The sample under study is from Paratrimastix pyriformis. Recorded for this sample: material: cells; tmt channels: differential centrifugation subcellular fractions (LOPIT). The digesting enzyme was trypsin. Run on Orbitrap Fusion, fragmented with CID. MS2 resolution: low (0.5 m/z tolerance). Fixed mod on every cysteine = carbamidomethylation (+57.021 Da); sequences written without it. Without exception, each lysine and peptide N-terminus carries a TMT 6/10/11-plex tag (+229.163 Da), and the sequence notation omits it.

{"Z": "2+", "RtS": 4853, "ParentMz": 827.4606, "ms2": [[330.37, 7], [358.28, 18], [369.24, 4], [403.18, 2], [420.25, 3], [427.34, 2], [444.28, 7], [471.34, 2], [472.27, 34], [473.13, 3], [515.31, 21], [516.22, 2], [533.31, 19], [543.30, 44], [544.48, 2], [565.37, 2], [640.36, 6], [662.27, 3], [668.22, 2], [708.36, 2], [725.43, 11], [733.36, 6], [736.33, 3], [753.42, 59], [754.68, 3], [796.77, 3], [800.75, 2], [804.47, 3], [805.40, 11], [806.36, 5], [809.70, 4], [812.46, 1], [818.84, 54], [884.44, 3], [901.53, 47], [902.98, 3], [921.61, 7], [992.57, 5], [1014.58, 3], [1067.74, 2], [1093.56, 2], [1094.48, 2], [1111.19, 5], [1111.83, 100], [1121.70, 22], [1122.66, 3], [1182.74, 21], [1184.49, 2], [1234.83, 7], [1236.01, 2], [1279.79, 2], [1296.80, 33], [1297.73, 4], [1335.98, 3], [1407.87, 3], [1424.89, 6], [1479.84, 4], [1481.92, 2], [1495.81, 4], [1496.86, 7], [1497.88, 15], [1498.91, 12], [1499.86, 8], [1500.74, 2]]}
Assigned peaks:
420.25 → y4
533.31 → y5 +I
662.27 → y6 +E
733.36 → y7 +A
804.47 → y8 +A
901.53 → y9 +P
1014.58 → y10 +I
1111.83 → y11 +P
1182.74 → y12 +A
1296.80 → y13 +N
358.28 → b1 +Q
472.27 → b2 +N
543.30 → b3 +A
640.36 → b4 +P
753.42 → b5 +I
921.61 → b7 +PA
992.57 → b8 +A
1121.70 → b9 +E
1234.83 → b10 +I
1335.98 → b11 +T
1479.84 → b13 +SG
884.44 → y9-NH3
1279.79 → y13-NH3
736.33 → b5-NH3
330.37 → a1
444.28 → a2
725.43 → a5
515.31 → a3 or y5-H2O
818.84 → prec-H2O++
473.13 → b2 iso1
544.48 → b3 iso1
1122.66 → b9 iso1
1236.01 → b10 iso1
1297.73 → y13 iso1
Peptide candidates:
#1 QNAPIPAAEITSGR	99%
Modified residues: only the fixed ones
Theoretical neutral mass: 1652.9049 Da
Precursor mass error: +1.1 ppm
Intensity explained: 82%
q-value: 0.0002
Neutral mass: 1652.907 Da